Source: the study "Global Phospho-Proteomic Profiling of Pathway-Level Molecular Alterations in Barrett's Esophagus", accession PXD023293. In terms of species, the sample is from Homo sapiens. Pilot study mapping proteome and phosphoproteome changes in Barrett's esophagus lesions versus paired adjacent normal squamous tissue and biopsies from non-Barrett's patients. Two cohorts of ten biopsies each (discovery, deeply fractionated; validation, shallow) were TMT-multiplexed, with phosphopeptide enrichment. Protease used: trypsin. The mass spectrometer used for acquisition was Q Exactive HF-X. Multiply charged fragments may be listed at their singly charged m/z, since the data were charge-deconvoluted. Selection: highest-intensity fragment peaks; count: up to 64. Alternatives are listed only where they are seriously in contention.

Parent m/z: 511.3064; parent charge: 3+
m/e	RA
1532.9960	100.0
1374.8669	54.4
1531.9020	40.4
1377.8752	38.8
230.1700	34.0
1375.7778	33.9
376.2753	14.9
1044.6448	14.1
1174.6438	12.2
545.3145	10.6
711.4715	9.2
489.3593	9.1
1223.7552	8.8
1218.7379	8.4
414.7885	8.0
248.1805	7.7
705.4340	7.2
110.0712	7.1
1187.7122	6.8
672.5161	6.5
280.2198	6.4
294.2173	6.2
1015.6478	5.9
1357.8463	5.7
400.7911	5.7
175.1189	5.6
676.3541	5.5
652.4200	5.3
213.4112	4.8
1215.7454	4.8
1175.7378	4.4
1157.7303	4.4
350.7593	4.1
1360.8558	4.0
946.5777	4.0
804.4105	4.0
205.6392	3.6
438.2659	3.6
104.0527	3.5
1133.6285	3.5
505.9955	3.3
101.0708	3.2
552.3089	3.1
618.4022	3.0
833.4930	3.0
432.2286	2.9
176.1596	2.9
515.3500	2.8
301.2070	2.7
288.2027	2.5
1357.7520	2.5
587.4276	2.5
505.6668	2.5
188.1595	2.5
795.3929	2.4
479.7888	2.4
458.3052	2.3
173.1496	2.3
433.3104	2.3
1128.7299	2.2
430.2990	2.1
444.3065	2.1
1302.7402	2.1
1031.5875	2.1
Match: (+229.16)-DSLMQPVRK(+229.16) (0.90)
Formula: C61[13C]8H120N16[15N]2O18S; Precursor error: +1.0 ppm; Intensity explained: 23%; Backbone bonds with an ion: 6 of 8; Source protein: Vacuolar protein sorting-associated protein 4A (VPS4A, Q9UN37); Taxon: Homo sapiens
Peak labels: 376.2753 = y1 +K(+229.16) | 1187.7122 = y8 | 432.2286 = b2 +(+229.16)-DS | 545.3145 = b3 +L | 676.3541 = b4 +M | 804.4105 = b5 +Q | 515.3500 = y2-NH3 | 711.4715 = y4-NH3 | 1531.9020 = parent | 101.0708 = imm Q | 104.0527 = imm M | 230.1700 = tag ion